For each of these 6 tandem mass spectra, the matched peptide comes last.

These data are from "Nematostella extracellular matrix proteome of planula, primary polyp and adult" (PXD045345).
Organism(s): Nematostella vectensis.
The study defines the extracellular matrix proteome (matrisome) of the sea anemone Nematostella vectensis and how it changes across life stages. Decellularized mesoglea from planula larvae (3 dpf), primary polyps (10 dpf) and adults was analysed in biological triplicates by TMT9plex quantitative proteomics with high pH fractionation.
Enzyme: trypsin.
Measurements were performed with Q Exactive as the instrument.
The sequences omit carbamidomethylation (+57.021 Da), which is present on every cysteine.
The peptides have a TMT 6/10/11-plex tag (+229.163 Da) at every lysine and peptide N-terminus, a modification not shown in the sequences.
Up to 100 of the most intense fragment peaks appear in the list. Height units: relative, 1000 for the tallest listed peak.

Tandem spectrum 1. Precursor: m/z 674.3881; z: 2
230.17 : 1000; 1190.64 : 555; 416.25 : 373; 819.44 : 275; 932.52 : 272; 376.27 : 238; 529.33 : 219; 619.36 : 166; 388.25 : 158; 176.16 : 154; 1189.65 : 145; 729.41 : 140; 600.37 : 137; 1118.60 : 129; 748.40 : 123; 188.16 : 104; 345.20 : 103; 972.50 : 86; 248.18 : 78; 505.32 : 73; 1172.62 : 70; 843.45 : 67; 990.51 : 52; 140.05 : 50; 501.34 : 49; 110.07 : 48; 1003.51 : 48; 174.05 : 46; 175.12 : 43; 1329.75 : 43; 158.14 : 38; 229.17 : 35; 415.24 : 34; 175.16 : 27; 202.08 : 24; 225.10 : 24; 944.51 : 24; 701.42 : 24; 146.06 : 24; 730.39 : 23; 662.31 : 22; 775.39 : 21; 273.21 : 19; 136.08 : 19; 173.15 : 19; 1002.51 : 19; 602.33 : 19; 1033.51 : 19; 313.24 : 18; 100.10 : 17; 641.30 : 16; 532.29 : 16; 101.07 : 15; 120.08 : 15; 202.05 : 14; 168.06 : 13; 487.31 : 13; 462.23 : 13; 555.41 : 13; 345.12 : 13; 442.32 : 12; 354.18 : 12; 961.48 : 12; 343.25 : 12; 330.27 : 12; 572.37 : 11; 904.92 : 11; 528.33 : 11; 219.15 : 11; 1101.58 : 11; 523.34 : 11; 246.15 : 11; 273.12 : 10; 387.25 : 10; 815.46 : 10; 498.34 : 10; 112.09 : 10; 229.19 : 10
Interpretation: WLAENEK (prob. 99%)
PTMs: only the fixed ones | Chemical formula: C56[13C]8H100N12[15N]2O17 | Calculated monoisotopic mass: 1346.7600 Da | Intensity explained: 60% | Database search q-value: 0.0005 | Order not shown by the fragments: none
Labelled peaks: 230.17 whole tag | 376.27 y1 | 388.25 a1 | 416.25 b1 | 487.31 y2-H2O | 501.34 a2 | 505.32 y2 | 529.33 b2 | 572.37 a3 | 600.37 b3 | 602.33 y3-NH3 | 619.36 y3 | 701.42 a4 | 729.41 b4 | 730.39 y4-H2O | 748.40 y4 | 815.46 a5 | 819.44 y5 | 843.45 b5 | 932.52 y6 | 944.51 a6 | 972.50 b6

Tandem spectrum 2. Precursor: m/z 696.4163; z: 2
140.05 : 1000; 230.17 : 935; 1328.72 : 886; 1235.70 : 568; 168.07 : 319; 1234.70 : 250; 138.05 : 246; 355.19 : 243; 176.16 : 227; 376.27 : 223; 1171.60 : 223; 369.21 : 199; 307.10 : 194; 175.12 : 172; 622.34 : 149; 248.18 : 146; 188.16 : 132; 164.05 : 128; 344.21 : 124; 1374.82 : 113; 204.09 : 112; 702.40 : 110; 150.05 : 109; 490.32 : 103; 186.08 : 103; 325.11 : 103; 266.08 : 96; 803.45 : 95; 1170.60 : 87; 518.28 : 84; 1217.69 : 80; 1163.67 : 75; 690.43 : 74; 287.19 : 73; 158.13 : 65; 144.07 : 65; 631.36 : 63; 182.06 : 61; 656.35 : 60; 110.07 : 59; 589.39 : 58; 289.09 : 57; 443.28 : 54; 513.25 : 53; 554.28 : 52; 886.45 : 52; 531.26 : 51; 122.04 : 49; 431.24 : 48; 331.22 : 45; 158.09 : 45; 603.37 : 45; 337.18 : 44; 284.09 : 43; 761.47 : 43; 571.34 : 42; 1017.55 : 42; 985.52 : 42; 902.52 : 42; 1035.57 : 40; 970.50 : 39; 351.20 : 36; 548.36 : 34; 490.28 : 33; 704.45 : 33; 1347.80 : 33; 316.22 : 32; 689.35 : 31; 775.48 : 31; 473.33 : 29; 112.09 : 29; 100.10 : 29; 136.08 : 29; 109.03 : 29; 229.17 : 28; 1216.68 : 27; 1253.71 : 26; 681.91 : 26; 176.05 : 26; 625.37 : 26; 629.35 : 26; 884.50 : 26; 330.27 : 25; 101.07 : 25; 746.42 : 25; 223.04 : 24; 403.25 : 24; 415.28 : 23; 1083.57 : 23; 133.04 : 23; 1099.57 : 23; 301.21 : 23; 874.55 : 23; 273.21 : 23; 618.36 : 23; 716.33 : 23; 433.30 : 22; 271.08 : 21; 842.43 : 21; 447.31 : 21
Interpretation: GGSSLATVNK (prob. 90%)
PTMs: only the fixed ones | Chemical formula: C54[13C]8H108N14[15N]2O19 | Calculated monoisotopic mass: 1390.8186 Da | Intensity explained: 22% | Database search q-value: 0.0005 | Order not shown by the fragments: none
Labelled peaks: 230.17 whole tag | 287.19 b1 | 316.22 a2 | 344.21 b2 | 376.27 y1 | 403.25 a3 | 431.24 b3 | 490.28 a4 | 490.32 y2 | 518.28 b4 | 589.39 y3 | 603.37 a5 | 631.36 b5 | 690.43 y4 | 702.40 b6 | 761.47 y5 | 803.45 b7 | 874.55 y6 | 884.50 b8-H2O | 902.52 b8

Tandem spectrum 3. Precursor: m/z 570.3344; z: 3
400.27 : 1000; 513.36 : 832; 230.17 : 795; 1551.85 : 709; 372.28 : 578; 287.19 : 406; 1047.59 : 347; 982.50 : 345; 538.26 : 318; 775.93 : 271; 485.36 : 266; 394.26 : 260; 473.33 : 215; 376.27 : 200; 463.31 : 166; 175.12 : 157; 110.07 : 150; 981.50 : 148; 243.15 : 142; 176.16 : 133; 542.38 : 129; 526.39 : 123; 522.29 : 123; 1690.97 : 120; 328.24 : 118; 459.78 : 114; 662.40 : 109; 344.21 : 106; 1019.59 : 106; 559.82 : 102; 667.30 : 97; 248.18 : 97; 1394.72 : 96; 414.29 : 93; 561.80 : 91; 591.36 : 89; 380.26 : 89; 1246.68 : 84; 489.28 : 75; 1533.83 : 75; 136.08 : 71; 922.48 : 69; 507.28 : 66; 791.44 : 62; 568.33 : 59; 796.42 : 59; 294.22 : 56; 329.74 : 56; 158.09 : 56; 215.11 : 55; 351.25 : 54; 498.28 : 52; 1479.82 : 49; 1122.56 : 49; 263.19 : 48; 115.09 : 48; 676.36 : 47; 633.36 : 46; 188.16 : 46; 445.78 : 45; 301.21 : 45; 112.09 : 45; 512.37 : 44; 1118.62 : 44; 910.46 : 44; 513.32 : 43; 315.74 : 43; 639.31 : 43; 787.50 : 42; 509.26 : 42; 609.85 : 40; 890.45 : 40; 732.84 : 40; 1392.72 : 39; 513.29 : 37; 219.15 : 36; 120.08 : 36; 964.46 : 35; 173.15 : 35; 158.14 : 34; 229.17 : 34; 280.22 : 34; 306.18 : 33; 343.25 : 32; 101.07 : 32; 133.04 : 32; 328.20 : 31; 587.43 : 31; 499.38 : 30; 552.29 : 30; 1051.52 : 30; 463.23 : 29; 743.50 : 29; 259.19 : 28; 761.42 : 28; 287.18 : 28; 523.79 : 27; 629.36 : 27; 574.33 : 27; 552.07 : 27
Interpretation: KAEMEAQSK (prob. 99%)
PTMs: only the fixed ones | Chemical formula: C65[13C]12H132N15[15N]3O22S | Calculated monoisotopic mass: 1707.9798 Da | Intensity explained: 24% | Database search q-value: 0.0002 | Order not shown by the fragments: none
Labelled peaks: 101.07 imm. Q | 230.17 whole tag | 287.18 y3-H2O^2 | 294.22 b1^2 | 329.74 b2^2 | 376.27 y1 | 394.26 b3^2 | 459.78 b4^2 | 463.31 y2 | 559.82 b6^2 | 574.33 y3-NH3 | 587.43 b1 | 591.36 y3 | 662.40 y4 | 787.50 b3 | 791.44 y5 | 922.48 y6 | 1019.59 a5 | 1047.59 b5 | 1051.52 y7 | 1118.62 b6 | 1122.56 y8 | 1246.68 b7

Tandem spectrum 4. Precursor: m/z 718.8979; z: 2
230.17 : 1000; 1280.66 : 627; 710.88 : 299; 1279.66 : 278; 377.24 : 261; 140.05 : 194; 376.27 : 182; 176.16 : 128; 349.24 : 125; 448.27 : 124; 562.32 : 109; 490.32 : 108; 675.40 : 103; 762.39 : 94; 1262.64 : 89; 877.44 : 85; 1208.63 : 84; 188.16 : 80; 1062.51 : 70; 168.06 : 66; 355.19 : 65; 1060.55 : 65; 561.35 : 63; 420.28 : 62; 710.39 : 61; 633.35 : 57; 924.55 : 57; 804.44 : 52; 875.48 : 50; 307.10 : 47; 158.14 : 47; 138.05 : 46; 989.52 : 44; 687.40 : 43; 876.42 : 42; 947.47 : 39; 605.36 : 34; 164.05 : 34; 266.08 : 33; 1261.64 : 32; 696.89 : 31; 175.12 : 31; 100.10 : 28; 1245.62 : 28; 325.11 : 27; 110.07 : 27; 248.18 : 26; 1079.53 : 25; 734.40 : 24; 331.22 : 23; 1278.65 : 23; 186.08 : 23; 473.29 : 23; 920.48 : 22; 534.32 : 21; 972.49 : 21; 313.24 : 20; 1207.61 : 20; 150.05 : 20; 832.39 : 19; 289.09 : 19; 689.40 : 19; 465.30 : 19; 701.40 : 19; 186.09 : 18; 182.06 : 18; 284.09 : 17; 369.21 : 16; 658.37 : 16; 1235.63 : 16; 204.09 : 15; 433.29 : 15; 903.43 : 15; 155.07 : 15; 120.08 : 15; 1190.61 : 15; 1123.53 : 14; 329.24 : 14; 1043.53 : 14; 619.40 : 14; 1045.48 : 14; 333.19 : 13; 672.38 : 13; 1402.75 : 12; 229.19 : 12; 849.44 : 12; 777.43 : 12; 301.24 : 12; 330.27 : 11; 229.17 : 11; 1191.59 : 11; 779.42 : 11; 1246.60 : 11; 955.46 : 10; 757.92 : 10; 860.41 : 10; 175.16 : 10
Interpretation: FANAENANK (prob. 99%)
PTMs: only the fixed ones | Chemical formula: C57[13C]8H103N15[15N]2O19 | Calculated monoisotopic mass: 1435.7825 Da | Intensity explained: 45% | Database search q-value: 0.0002 | Order not shown by the fragments: none
Labelled peaks: 120.08 imm. F | 230.17 whole tag | 349.24 a1 | 376.27 y1 | 377.24 b1 | 420.28 a2 | 448.27 b2 | 473.29 y2-NH3 | 490.32 y2 | 534.32 a3 | 561.35 y3 | 562.32 b3 | 605.36 a4 | 633.35 b4 | 658.37 y4-NH3 | 675.40 y4 | 710.39 precursor-NH3^2 | 734.40 a5 | 762.39 b5 | 804.44 y5 | 875.48 y6 | 947.47 b7 | 972.49 y7-NH3 | 989.52 y7 | 1043.53 y8-NH3 | 1060.55 y8

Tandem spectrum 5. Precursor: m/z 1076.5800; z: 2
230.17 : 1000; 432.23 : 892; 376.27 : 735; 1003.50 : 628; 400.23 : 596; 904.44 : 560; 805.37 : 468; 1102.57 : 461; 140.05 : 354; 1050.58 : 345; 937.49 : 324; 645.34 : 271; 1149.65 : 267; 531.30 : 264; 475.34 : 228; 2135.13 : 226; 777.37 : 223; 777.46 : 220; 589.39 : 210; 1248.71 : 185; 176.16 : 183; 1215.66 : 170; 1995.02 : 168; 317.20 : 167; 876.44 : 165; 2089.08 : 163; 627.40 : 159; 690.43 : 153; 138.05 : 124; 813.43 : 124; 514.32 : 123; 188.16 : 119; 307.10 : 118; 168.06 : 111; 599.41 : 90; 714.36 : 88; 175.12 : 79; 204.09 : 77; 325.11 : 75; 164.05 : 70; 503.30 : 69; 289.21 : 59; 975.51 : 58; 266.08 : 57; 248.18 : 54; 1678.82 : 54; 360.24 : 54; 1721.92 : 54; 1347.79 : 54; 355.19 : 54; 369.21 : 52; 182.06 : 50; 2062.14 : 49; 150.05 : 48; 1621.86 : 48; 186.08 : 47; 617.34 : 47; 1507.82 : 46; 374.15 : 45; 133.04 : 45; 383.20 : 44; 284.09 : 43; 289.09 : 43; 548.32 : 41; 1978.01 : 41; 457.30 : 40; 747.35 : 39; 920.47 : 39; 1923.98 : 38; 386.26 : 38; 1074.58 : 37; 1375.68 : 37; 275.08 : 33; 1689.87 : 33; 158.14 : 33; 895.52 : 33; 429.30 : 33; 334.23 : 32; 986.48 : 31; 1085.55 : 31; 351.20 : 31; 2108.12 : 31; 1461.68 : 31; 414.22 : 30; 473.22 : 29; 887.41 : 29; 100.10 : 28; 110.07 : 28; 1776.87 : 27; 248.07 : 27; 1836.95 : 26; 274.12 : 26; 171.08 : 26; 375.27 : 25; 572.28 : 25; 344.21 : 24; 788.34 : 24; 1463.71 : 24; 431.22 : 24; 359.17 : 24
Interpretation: SDVNCVVVLCSTNVK (prob. 99%)
PTMs: only the fixed ones | Chemical formula: C85[13C]8H160N22[15N]2O29S2 | Calculated monoisotopic mass: 2151.1434 Da | Intensity explained: 66% | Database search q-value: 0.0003 | Order not shown by the fragments: none
Labelled peaks: 133.04 imm. C(cam) | 230.17 whole tag | 248.07 int CS | 274.12 int LC | 275.08 int NC | 289.21 a1 | 317.20 b1 | 359.17 int CVV | 374.15 int VNC | 376.27 y1 | 414.22 b2-H2O | 432.23 b2 | 473.22 int VNCV | 475.34 y2 | 503.30 a3 | 531.30 b3 | 589.39 y3 | 617.34 a4 | 645.34 b4 | 690.43 y4 | 777.37 a5 | 777.46 y5 | 788.34 b5-NH3 | 805.37 b5 | 876.44 a6 | 887.41 b6-NH3 | 904.44 b6 | 920.47 y6-NH3 | 937.49 y6 | 975.51 a7 | 986.48 b7-NH3 | 1003.50 b7 | 1050.58 y7 | 1074.58 a8 | 1085.55 b8-NH3 | 1102.57 b8 | 1149.65 y8 | 1215.66 b9 | 1248.71 y9 | 1347.79 y10 | 1375.68 b10 | 1507.82 y11 | 1621.86 y12 | 1776.87 b14

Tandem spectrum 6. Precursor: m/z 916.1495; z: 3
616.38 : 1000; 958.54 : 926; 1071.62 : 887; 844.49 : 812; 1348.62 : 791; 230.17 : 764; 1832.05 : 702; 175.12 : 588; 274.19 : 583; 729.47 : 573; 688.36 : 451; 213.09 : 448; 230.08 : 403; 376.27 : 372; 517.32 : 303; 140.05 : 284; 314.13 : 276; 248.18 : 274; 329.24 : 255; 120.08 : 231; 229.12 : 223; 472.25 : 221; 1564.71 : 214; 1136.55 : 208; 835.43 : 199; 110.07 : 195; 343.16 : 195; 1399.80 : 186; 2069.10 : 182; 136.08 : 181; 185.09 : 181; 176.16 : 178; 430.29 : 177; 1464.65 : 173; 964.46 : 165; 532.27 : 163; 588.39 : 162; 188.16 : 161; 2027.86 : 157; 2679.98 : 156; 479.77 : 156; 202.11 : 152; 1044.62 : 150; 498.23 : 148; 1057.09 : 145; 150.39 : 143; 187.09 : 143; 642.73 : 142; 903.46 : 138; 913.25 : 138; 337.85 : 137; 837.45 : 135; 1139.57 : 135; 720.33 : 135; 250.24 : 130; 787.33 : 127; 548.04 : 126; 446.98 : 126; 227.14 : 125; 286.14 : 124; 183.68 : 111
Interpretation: VTSVLDNLIVDPDTAEFGVEEVR (prob. 99%)
PTMs: only the fixed ones | Chemical formula: C118[13C]4H197N28[15N]O42 | Calculated monoisotopic mass: 2745.4275 Da | Intensity explained: 63% | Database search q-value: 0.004 | Order not shown by the fragments: I9-D11, P12-D13, T14-E16, G18-V19
Labelled peaks: 120.08 imm. F | 175.12 y1 | 185.09 int DP-CO | 213.09 int DP | 229.12 int LD | 230.08 int DN | 230.17 whole tag | 274.19 y2 | 286.14 int GVE | 314.13 int PDT | 329.24 b1 | 343.16 int LDN | 430.29 b2 | 517.32 b3 | 532.27 y4 | 588.39 a4 | 616.38 b4 | 688.36 y6 | 729.47 b5 | 835.43 y7 | 844.49 b6 | 958.54 b7 | 1071.62 b8 | 1136.55 y10 | 1348.62 y12